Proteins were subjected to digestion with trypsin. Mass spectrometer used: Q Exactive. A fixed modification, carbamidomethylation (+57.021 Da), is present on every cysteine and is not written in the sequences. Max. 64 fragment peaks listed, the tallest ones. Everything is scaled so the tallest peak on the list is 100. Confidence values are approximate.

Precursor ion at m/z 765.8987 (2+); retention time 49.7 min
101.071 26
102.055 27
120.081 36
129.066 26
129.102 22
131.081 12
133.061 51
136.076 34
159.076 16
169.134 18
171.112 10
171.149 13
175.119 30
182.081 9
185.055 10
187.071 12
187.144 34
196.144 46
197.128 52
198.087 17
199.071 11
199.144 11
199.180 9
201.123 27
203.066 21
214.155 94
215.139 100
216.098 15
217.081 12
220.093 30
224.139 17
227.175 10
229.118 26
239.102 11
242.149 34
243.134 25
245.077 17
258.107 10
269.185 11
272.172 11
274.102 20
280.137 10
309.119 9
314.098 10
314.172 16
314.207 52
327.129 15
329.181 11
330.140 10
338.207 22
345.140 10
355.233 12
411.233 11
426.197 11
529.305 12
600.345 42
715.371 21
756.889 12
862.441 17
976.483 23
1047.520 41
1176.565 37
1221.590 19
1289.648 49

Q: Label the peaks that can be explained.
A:
a1: 101.071
imm E: 102.055
imm F: 120.081
y1: 175.119
a2: 214.155
b2-H2O: 224.139
b2: 242.149
internal LEA: 314.172
b3-NH3: 338.207
internal DATG: 345.140
b3: 355.233
y4-NH3: 411.233
y5: 529.305
y6: 600.345
y7: 715.371
parent-H2O 2+: 756.889
y8: 862.441
y9: 976.483
y10: 1047.520
y11: 1176.565
y12: 1289.648

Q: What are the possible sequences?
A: QILEANFDATGPVR
Match confidence: secure

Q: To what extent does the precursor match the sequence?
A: By calculation the m/z is 765.8992, which means an error of -0.6 ppm.

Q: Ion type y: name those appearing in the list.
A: y1, y5, y6, y7, y8, y9, y10, y11 and y12.

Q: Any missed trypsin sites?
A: Zero.

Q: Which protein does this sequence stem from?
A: DNA-binding domain-containing protein (Synpcc7942_0966, Q31PM3), residues 65 to 78; number of other genes with the same peptide: 1.